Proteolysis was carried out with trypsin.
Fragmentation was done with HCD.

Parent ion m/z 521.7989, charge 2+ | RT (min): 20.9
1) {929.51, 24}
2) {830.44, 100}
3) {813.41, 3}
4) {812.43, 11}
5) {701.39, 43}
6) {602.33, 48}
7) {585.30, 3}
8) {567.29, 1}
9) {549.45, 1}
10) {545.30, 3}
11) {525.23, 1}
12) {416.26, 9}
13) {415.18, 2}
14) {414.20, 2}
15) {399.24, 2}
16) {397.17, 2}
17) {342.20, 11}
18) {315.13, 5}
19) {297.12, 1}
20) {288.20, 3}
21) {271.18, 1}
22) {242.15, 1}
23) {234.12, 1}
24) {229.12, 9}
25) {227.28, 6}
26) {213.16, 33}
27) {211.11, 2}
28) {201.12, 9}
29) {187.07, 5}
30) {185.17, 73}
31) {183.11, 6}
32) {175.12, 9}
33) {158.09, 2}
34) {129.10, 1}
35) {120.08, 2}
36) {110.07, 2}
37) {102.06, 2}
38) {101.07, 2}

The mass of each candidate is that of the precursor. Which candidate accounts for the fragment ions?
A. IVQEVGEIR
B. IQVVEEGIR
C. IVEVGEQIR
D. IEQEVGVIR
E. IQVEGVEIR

C, i.e. IVEVGEQIR.

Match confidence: 99%
Assigned peaks: 830.44 = y7; 185.17 = a2; 602.33 = y5; 701.39 = y6; 213.16 = b2; 929.51 = y8; 812.43 = y7-H2O; 342.20 = b3; 175.12 = y1; 201.12 = int(VE-CO); 229.12 = int(VE); 416.26 = y3; 187.07 = int(GE); 315.13 = int(GEQ); 545.30 = y4; 813.41 = y7-NH3; 288.20 = y2; 585.30 = y5-NH3; 102.06 = E immonium; 414.20 = int(VGEQ); 158.09 = y1-NH3; 399.24 = y3-NH3; 101.07 = Q immonium; 211.11 = int(VE-H2O); 415.18 = int(EVGE); 242.15 = int(QI); 271.18 = y2-NH3; 297.12 = int(GEQ-H2O)